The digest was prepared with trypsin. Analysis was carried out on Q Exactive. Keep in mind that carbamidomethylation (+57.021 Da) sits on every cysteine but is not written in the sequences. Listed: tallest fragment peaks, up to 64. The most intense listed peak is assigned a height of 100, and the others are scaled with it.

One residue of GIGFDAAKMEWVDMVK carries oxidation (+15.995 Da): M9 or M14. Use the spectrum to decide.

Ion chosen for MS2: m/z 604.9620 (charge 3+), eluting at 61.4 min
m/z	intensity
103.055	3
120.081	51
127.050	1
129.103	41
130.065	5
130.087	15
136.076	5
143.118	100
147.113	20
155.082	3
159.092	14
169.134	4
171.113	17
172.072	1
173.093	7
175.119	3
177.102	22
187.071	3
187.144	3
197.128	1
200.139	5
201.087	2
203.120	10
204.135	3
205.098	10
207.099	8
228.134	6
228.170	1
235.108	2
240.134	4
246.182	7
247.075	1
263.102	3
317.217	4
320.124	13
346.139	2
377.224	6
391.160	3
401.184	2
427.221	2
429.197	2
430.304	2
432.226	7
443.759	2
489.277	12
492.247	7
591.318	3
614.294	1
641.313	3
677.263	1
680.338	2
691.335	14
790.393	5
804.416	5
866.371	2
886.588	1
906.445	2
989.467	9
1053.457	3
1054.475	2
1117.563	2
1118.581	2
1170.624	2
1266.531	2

The modification resides on M9; written in full, GIGFDAAKM[Oxidation]EWVDMVK. y3 at 377.224, y4 at 492.247 and y5 at 591.318 can be explained by M9 but not by M14.

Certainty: near certain
Annotation:
- F immonium, 120.081
- y1-H2O, 129.103
- y1-NH3, 130.087
- a2, 143.118
- y1, 147.113
- W immonium, 159.092
- b2, 171.113
- internal GF-CO, 177.102
- internal DA, 187.071
- a3, 200.139
- internal GF, 205.098
- b3, 228.134
- y2-H2O, 228.170
- internal FD-CO, 235.108
- y2, 246.182
- internal DM, 247.075
- internal FD, 263.102
- internal GFD, 320.124
- y3, 377.224
- internal GFDA, 391.160
- internal WVD, 401.184
- y4, 492.247
- y5, 591.318
- b7-H2O, 614.294
- y7, 906.445